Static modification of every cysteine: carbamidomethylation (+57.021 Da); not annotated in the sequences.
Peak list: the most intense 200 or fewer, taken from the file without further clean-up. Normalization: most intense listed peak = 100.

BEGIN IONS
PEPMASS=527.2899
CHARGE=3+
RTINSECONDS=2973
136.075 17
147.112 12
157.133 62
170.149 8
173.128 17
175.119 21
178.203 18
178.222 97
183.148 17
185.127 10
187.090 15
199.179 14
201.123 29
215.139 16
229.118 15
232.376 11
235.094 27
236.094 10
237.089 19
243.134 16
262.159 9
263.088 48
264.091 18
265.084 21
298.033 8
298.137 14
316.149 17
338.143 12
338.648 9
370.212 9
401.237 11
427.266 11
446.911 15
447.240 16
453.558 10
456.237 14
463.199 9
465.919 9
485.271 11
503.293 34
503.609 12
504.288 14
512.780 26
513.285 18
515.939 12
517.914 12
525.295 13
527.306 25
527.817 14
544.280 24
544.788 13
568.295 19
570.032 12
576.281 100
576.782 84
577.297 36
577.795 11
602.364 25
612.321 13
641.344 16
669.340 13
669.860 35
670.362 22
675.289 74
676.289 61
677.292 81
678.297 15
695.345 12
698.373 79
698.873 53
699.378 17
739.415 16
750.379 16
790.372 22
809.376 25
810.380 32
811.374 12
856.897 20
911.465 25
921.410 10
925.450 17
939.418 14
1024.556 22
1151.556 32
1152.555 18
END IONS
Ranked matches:
- AIK[GG]ELGDHVTNLR (99%)
Modified residues: a diglycine remnant of ubiquitin on K3 | Chemical formula: C67H114N22O22 | Calculated monoisotopic mass: 1578.8478 Da | Precursor error: +0.0 ppm | Share of listed intensity explained: 27% | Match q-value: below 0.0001 | Protein match: Ferritin heavy chain (FTH1, P02794) | Protein's organism: Homo sapiens
Marked peaks:
- y11^2+, 698.373
- a2, 157.133
- y11^2+ M+1, 698.873
- y10^2+, 577.297
- y4, 503.293
- y9^2+, 512.780
- y5, 602.364
- y8, 911.465
- y9, 1024.556
- y1, 175.119
- y10-H2O^2+, 568.295
- y9^2+ M+1, 513.285
- y11^2+ M+2, 699.378
- y8-H2O^2+, 447.240
- y6, 739.415
- y8^2+, 456.237
- y12^3+, 503.609
- y10^2+ M+1, 577.795
- b3, 427.266
- int. IK[GG]E, 485.271
- b2, 185.127
- y6^2+, 370.212

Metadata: The sample was prepared from Homo sapiens. Conditions of this sample: strain: HEK293T; material: cells; genotype: mysterin RZ finger mutant (H4509A) overexpression; extract: K-ε-GG ubiquitin remnant peptide enrichment. The digesting enzyme was trypsin. Instrument and fragmentation method: Orbitrap Fusion Lumos, HCD.